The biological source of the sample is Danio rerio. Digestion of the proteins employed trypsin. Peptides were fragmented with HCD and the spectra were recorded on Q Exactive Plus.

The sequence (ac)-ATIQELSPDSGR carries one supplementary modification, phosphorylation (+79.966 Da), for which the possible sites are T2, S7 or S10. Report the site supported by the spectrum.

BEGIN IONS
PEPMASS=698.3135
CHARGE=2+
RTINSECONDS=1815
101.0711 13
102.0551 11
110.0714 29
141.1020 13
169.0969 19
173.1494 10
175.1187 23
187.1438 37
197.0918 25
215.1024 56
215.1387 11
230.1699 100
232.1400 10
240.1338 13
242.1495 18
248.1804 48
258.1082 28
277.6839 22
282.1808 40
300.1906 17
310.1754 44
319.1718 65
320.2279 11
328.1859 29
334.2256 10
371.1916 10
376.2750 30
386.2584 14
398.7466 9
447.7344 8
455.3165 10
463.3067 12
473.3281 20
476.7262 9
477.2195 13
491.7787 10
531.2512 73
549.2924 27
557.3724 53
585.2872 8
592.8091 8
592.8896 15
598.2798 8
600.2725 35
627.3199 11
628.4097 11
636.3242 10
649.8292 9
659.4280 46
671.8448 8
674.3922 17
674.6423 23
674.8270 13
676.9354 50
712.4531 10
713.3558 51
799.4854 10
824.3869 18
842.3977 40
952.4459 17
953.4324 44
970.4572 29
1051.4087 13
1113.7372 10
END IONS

y3 at 319.1718 and y5 at 531.2512: consistent with S7, not with S10. Supporting ion data: b2 at 215.1024, b3 at 328.1859 and b5 at 585.2872. Fit: S7, not T2. The peptide is (ac)-ATIQELS(ph)PDSGR; the site is S7.

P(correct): 99%
Peak identities: 101.0711 (immonium Q), 102.0551 (immonium E), 175.1187 (y1), 197.0918 (b2-H2O), 215.1024 (b2), 232.1400 (y2), 300.1906 (a3), 310.1754 (b3-H2O), 319.1718 (y3), 328.1859 (b3), 371.1916 (int(IQE)), 531.2512 (y5), 585.2872 (b5), 600.2725 (y6-H3PO4), 713.3558 (y7-H3PO4), 842.3977 (y8-H3PO4), 970.4572 (y9-H3PO4), 1051.4087 (y9-NH3)